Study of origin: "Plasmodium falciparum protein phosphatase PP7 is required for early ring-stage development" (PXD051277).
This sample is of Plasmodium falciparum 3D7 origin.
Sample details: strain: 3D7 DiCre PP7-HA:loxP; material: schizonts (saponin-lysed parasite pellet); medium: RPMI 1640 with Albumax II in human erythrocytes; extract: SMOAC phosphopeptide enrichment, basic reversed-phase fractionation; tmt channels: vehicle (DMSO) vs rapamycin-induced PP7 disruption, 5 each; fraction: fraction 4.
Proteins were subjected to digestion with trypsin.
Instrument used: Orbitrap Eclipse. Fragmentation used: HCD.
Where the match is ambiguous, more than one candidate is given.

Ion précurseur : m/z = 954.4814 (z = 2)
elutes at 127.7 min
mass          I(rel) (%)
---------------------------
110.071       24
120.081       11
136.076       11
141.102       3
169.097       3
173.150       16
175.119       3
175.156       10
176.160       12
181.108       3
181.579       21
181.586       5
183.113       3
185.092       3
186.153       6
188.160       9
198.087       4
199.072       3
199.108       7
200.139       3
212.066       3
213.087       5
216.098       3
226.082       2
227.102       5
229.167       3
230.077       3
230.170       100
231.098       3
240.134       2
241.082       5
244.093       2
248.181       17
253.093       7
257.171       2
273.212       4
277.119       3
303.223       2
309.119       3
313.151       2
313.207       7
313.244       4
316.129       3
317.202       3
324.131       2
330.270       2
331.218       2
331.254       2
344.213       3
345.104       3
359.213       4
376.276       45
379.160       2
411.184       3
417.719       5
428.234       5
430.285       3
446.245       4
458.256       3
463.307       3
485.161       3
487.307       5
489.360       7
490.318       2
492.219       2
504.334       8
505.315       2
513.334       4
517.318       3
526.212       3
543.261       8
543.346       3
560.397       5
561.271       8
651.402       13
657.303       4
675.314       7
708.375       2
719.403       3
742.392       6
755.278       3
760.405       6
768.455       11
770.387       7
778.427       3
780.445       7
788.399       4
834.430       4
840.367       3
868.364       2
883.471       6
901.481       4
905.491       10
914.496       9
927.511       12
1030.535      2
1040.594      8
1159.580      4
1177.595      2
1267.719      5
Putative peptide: [TMT6plex]-T[Phospho]DDNIIFEFQK[TMT6plex]
Posterior probability: 99%
Next best: none
Modifications: a TMT 6/10/11-plex tag on the N-terminus, phosphorylation on T1 and a TMT 6/10/11-plex tag on K11; Elemental formula: C78[13C]8H133N16[15N]2O28P; Precursor error: -0.0 ppm; Bond coverage: 10 of 10; Protein: CCAAT-box DNA binding protein subunit B (PF3D7_0618000, C6KT20); Organism: Plasmodium falciparum; Measured neutral mass: 1906.948 Da
Identified fragments: y1 376.276, y2 504.334, y3 651.402, y4 780.445, y5 927.511, y6 1040.594, y8 1267.719, b1 411.184, b2 526.212, b4 755.278, b5 868.364, y2-17 487.307, b2-98 428.234, b3-98 543.261, b4-98 657.303, b5-98 770.387, b6-98 883.471, b7-98 1030.535, b8-98 1159.580, a5 840.367, parent-98^2 905.491, DDN internal 345.104, imm F 120.081, cleaved tag 230.170